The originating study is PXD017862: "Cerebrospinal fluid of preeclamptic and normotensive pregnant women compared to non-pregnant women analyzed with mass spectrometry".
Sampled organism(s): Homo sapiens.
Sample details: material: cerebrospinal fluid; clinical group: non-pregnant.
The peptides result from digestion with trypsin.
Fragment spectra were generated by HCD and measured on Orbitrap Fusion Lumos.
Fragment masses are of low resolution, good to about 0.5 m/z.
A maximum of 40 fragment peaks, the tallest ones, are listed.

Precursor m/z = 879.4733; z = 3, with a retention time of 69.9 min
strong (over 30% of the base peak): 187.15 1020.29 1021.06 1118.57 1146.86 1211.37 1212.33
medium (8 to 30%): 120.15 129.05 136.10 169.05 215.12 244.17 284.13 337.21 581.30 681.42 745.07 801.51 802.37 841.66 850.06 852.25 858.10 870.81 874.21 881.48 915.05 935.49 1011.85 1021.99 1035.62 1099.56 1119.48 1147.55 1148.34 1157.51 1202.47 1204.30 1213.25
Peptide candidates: {"TLEGPVPLEVIVIDQ(deam)N(deam)DNRPIFR": "40%", "TLEGPVPLEVIVIDQN(deam)DNRPIFR picked at isotope +1": "20%", "TLEGPVPLEVIVIDQ(deam)NDN(deam)RPIFR": "10%", "TLEGPVPLEVIVIDQN(deam)DN(deam)RPIFR": "10%"}
Peak labels under the best match: 120.15 [Imm-F], 187.15 [a2], 215.12 [b2], 581.30 [y9++], 745.07 [y12++], 801.51 [y13++], 802.37 [y6], 1020.29 [y17++], 1035.62 [b10], 1118.57 [y19++], 1146.86 [y20++], 1211.37 [y21++]